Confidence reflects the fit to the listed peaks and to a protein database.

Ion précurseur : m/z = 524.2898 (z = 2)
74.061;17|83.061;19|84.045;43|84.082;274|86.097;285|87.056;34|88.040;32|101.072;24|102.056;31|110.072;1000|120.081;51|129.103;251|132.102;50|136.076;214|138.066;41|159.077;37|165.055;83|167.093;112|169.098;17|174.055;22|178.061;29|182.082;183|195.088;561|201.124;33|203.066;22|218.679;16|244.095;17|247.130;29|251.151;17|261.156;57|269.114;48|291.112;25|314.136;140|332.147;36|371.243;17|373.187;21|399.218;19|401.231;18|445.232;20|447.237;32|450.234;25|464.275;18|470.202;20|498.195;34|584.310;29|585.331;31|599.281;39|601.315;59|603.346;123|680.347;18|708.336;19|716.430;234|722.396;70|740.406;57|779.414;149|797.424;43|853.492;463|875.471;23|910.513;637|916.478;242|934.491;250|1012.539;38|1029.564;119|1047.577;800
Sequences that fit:
1) HGHIRISDL | 99%
Formula: C45H74N16O13 | Monoisotopic mass: 1046.5621 Da | Share of listed intensity explained: 66% | Source protein: G protein-coupled receptor kinase 6 (GRK6, P43250) | Protein's organism: Homo sapiens | Order not fixed by the main ion series: R5-S7
Identified fragments:
132.102  y1
247.130  y2
603.346  y5
716.430  y6
853.492  y7
910.513  y8
195.088  b2
332.147  b3
445.232  b4
401.231  b7++
916.478  b8
585.331  y5-H2O
314.136  b3-H2O
584.310  b5-NH3
167.093  a2
1047.577  p
201.124  IS internal
203.066  SD internal
251.151  HI internal
464.275  GHIR internal
86.097  Imm-L/I
88.040  Imm-D
110.072  Imm-H

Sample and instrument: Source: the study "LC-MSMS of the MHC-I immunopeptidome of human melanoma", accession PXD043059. Source organism: Homo sapiens. Undigested sample; no protease applied. Measurements were performed with orbitrap as the instrument.